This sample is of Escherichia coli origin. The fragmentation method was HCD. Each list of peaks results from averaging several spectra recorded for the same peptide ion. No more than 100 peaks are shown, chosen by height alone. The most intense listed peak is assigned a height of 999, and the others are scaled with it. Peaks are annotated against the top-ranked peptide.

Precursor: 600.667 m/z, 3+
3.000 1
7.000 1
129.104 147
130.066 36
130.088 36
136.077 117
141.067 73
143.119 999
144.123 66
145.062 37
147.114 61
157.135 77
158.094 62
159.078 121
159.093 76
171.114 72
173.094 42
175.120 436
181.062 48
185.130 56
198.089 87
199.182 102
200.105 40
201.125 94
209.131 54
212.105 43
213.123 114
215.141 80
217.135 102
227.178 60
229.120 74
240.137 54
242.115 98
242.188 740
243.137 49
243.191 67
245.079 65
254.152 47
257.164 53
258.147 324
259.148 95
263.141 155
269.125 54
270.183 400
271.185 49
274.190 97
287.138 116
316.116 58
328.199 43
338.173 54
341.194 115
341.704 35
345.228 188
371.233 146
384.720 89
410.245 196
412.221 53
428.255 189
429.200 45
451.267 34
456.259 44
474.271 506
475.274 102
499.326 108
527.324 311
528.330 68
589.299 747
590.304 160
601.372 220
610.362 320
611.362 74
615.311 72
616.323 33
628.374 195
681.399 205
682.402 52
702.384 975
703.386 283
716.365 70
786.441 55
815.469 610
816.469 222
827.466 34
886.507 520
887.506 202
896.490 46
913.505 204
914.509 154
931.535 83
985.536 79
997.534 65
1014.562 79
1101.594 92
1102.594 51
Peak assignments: 141.067 (internal TG-H2O) | 143.119 (a1) | 144.123 (a1 13C) | 157.135 (internal AL-CO) | 158.094 (y1-NH3) | 159.078 (internal TG) | 171.114 (b1) | 173.094 (internal TA) | 175.120 (y1) | 185.130 (internal AL) | 199.182 (internal LL-CO) | 200.105 (internal QA) | 201.125 (internal VT) | 227.178 (internal LL) | 229.120 (internal LD) | 240.137 (internal VTG-H2O) | 242.188 (a2) | 243.191 (a2 13C) | 245.079 (internal DE) | 257.164 (y2-NH3) | 258.147 (internal VTG) | 259.148 (internal VTG 13C) | 269.125 (internal ASQ-H2O) | 270.183 (b2) | 271.185 (b2 13C) | 274.190 (y2) | 287.138 (internal ASQ) | 316.116 (internal DEA) | 328.199 (y3-NH3) | 345.228 (y3) | 371.233 (b3) | 410.245 (b4-H2O) | 428.255 (b4) | 429.200 (internal LDEA) | 456.259 (y4-H2O) | 474.271 (y4) | 475.274 (y4 13C) | 499.326 (a5) | 527.324 (b5) | 528.330 (b5 13C) | 589.299 (y5) | 590.304 (y5 13C) | 610.362 (b6-H2O) | 611.362 (b6-H2O 13C) | 628.374 (b6) | 681.399 (b7-H2O) | 682.402 (b7-H2O 13C) | 702.384 (y6) | 703.386 (y6 13C) | 786.441 (b8) | 815.469 (y7) | 816.469 (y7 13C) | 886.507 (y8) | 887.506 (y8 13C) | 896.490 (b9-H2O) | 985.536 (b10) | 997.534 (y9-NH3) | 1014.562 (y9) | 1101.594 (y10) | 1102.594 (y10 13C)
Plausible peptides:
  (+57.02)-IVTGVTASQALLDEAVR: 99%
Formula: C77H134N22O27 | Monoisotopic mass: 1798.9789 Da | Protein match: GTP cyclohydrolase 1 type 2 homolog (ybgI, P0AFP6) | Location: 38-54 | Protein's organism: Escherichia coli | Order taken from the database: none